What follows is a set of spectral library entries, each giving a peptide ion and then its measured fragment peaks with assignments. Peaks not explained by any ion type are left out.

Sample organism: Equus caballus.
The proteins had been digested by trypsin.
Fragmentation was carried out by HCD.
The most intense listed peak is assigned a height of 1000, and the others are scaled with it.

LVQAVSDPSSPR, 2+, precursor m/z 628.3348
<172.108, 41> (internal QA-CO)
<175.119, 35> (y1)
<185.165, 210> (a2)
<200.103, 92> (internal QA)
<213.160, 90> (b2)
<228.134, 27> (internal VQ)
<255.146, 49> (y2-NH3)
<272.172, 40> (y2)
<299.172, 46> (internal VQA)
<341.218, 100> (b3)
<412.254, 26> (b4)
<526.266, 32> (y5-NH3)
<543.288, 1000> (y5)
<745.348, 178> (y7)
<844.410, 125> (y8)
<915.454, 140> (y9)
<1043.514, 54> (y10)
Certainty: 0.99

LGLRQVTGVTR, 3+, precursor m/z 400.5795
<143.118, 112> (a2)
<158.092, 129> (y1-NH3)
<171.113, 118> (b2)
<175.119, 715> (y1)
<259.140, 256> (y2-NH3)
<276.166, 104> (y2)
<327.213, 129> (internal GLR)
<432.256, 555> (y4)
<450.258, 78> (y8-NH3^2)
<455.275, 73> (internal GLRQ)
<515.312, 393> (y9^2)
<533.306, 518> (y5)
<543.822, 1000> (y10^2)
<568.356, 102> (b5)
<632.368, 76> (y6)
<760.423, 94> (y7)
Certainty: 0.99